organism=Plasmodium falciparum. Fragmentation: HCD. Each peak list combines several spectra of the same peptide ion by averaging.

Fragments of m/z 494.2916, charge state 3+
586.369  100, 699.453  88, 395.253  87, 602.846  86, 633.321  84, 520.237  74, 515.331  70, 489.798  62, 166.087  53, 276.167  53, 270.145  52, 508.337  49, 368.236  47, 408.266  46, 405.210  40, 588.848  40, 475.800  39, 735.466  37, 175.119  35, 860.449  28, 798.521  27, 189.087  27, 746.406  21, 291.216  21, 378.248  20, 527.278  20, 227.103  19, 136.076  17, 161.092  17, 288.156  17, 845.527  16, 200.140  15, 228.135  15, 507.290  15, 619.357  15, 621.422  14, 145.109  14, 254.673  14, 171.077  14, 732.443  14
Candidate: (itraq4)-LHILNILDETR
Chance of being right: 0.99
Modifications: an iTRAQ 4-plex tag on the N-terminus
Matched intensity: 39%
Bonds covered: 9 of 10
Order not shown by the fragments: L1-H2
Identified fragments: {"175.119": "y1", "276.167": "y2", "405.210": "y3", "520.237": "y4", "633.321": "y5", "746.406": "y6", "860.449": "y7", "395.253": "b2", "508.337": "b3", "254.673": "b3++", "621.422": "b4", "735.466": "b5", "368.236": "b5++", "145.109": "intact tag"}